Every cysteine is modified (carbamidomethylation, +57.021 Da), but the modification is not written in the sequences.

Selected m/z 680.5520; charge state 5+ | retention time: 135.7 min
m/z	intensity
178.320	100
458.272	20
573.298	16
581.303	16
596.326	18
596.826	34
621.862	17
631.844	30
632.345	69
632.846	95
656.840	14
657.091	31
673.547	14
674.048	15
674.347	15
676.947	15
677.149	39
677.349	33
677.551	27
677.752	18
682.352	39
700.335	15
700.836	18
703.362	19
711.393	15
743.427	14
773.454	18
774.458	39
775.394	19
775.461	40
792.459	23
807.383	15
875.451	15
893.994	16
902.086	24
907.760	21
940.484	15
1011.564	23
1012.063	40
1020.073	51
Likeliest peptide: YTGNKDYWKPEDVKIDNLIFAITTDPSVR - 90%
Mods: none; Chemical formula: C155H236N38O48; Measured neutral mass: 3397.724 Da; Order taken from the database: Y1-K5, D6-E11, D12-V13, K14-I22, P26-R29
Ion assignments: y4 (458.272) | y5 (573.298) | y6 (674.347) | y7 (775.394) | z16++ (893.994) | z16+++ (596.326) | z24+++ (940.484) | b22+++ (875.451) | c5 (581.303) | c11++ (700.335) | c13++ (807.383) | precursor-H2O^5 (676.947) | precursor-NH3^5 (677.149) | precursor-NH3^5 isotope (677.349) | precursor-NH3^5 2nd isotope (677.551) | precursor-NH3^5 3rd isotope (677.752) | c11++ isotope (700.836)

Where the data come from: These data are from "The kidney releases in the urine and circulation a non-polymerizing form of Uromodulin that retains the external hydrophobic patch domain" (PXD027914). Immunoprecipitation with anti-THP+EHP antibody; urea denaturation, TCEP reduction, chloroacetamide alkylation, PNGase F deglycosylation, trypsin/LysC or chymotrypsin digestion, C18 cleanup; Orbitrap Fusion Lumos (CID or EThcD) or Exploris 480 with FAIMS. Recorded for this sample: organism: Homo sapiens; method: Orbitrap Fusion Lumos, trypsin digest, EThcD. Digestion was done with trypsin. Tandem mass spectra were obtained by EThcD.